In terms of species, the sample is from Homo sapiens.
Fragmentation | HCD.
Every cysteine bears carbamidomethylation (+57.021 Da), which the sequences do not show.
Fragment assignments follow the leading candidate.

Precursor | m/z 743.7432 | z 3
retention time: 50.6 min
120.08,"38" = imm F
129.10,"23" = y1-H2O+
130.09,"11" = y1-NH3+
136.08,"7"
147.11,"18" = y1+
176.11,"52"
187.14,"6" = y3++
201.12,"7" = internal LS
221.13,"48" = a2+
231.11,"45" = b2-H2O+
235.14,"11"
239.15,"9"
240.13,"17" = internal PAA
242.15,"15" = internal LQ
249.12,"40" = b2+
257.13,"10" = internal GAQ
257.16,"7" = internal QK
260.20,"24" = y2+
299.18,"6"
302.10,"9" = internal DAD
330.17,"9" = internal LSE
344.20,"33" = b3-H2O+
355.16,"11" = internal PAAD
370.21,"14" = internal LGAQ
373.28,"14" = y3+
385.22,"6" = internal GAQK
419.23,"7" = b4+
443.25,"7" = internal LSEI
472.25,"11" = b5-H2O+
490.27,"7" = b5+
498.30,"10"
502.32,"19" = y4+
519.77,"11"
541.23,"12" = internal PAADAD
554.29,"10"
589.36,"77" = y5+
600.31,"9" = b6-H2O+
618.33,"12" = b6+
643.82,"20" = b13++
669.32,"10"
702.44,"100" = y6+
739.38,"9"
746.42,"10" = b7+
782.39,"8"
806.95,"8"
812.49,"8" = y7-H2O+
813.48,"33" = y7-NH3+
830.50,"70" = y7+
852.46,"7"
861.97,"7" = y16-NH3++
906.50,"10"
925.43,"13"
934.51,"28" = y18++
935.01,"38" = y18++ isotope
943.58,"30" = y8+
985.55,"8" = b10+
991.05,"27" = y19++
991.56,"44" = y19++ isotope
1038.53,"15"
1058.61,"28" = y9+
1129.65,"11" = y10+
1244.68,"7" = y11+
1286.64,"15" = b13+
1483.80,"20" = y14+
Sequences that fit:
1. FTLGAQKPAADADLQLSEILK (confident, 99%)
Calculated mass: 2228.2052 Da | Precursor mass error: +1.1 ppm | Bond coverage: 17 of 20 | From protein: Chromodomain-helicase-DNA-binding protein 1-like (CHD1L, Q86WJ1) | Protein positions: 499-519 | Taxon: Homo sapiens